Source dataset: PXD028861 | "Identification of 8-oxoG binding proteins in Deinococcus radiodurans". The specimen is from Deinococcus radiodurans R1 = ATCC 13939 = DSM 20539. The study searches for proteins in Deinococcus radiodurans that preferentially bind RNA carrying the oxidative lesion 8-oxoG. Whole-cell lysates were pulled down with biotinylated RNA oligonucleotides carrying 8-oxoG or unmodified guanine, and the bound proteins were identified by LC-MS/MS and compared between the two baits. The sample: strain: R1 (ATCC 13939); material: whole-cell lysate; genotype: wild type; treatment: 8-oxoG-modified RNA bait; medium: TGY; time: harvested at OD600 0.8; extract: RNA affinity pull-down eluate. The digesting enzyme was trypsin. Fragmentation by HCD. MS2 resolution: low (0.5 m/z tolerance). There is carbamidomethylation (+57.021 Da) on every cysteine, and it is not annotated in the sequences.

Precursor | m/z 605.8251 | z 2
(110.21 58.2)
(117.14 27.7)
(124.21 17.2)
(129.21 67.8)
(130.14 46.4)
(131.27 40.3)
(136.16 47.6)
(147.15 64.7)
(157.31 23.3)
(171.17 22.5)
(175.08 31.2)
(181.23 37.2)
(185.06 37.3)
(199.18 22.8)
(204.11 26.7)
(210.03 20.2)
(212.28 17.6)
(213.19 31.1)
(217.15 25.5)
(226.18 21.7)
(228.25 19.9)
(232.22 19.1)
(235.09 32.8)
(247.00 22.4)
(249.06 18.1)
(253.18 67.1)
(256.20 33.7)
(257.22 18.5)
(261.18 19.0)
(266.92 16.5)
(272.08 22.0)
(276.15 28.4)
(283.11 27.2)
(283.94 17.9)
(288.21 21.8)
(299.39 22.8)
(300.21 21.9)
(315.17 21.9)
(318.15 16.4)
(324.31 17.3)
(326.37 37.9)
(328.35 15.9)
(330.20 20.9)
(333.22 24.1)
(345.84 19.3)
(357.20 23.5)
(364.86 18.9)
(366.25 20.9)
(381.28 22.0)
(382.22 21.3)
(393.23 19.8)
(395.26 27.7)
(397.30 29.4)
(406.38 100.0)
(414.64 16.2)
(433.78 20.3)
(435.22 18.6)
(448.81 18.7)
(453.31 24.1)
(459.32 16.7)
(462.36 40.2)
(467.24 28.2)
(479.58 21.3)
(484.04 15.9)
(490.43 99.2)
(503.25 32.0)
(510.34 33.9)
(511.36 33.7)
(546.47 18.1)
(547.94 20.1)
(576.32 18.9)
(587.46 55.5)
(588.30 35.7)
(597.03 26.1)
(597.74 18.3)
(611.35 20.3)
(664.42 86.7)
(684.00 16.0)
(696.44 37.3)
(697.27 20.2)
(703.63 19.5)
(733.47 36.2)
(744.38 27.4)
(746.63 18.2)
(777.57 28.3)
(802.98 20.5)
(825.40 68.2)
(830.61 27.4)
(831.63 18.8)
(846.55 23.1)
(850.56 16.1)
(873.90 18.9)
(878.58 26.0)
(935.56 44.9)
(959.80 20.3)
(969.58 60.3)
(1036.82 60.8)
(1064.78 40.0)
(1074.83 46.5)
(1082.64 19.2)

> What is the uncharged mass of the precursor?
Multiplying (m/z − 1.00728) by 2 gives a neutral mass of 1209.636 Da.

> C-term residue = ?
Lysine, i.e. K.

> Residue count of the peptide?
11 residues in total.

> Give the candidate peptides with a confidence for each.
1) [Gln->pyro-Glu]-QLRPGELTGEK, confident

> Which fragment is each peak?
664.42 b6, 129.21 y1-18, 147.15 y1, 935.56 b9, 733.47 y7, 276.15 y2, 777.57 b7, 830.61 y8, 597.03 prec-18(2+), 878.58 b8, 333.22 y3, 381.28 b3, 1082.64 y10-17, 831.63 y8+i

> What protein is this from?
Transcription-repair-coupling factor (mfd, Q9RU62), residues 176 to 186.

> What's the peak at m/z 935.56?
m/z: 935.56 | Ion: b9 | Description: the first 9 residues (QLRPGELTG), charge 1+

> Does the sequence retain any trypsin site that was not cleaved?
No missed cleavages.